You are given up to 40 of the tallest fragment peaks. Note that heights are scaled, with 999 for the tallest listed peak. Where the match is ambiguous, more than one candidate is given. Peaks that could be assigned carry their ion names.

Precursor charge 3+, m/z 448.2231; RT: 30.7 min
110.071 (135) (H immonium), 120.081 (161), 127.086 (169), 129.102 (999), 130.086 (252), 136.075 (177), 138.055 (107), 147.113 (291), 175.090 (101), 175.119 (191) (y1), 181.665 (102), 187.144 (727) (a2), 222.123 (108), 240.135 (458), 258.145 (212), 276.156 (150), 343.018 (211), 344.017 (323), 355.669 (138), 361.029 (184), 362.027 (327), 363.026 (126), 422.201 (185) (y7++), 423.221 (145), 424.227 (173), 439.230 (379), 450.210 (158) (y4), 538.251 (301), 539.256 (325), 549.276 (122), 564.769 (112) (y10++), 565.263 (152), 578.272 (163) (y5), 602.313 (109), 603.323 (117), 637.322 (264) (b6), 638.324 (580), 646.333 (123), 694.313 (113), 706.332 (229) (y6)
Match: TIVADHQQSGMR
Estimated confidence: firm
Also possible: none close
Calculated monoisotopic mass: 1341.6459 Da
Error: +1.1 ppm
Cleavages seen: 6 of 11
Protein's organism: Mycobacterium tuberculosis
Observed mass: 1341.647 Da

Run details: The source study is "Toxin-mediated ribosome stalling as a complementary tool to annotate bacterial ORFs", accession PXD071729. The sample was obtained from Mycobacterium tuberculosis H37Rv. Protease for the digest: trypsin. Acquired on Orbitrap Eclipse.